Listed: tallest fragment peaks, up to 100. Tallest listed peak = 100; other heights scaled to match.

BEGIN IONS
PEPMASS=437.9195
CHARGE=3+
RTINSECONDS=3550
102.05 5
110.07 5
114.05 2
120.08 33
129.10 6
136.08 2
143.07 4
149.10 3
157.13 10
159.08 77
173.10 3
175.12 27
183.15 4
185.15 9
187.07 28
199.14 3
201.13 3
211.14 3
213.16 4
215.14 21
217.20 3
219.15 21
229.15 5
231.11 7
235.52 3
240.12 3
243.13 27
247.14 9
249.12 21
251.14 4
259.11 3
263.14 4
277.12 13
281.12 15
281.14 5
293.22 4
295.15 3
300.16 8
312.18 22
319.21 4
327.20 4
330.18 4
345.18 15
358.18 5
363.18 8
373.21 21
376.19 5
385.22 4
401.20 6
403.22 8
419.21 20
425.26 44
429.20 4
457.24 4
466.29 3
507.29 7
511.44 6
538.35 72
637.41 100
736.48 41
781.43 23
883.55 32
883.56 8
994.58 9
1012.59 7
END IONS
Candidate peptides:
#1 DALEFVVLLHR, probability 99%
Mods: none; Precursor error: +1.5 ppm; Intensity explained: 73%; Backbone bonds with an ion: 9 of 10
Fragment matches:
y5 637.41
a2 159.08
y4 538.35
y3 425.26
y6 736.48
immonium F 120.08
y7 883.55
b2 187.07
y1 175.12
int. LE 243.13
y2 312.18
int. EF-CO 249.12
int. FV-CO 219.15
int. LE-CO 215.14
int. EF 277.12
y8-H2O 994.58
int. FV 247.14
b3 300.16
y8 1012.59
immonium H 110.07
immonium E 102.05
int. EFV-H2O 358.18
int. EFV 376.19
y5^2 319.21
b4 429.20
int. VL 213.16
y2-NH3 295.15
int. EF-H2O 259.11
int. VV 199.14

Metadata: Peptides were generated by digestion with trypsin.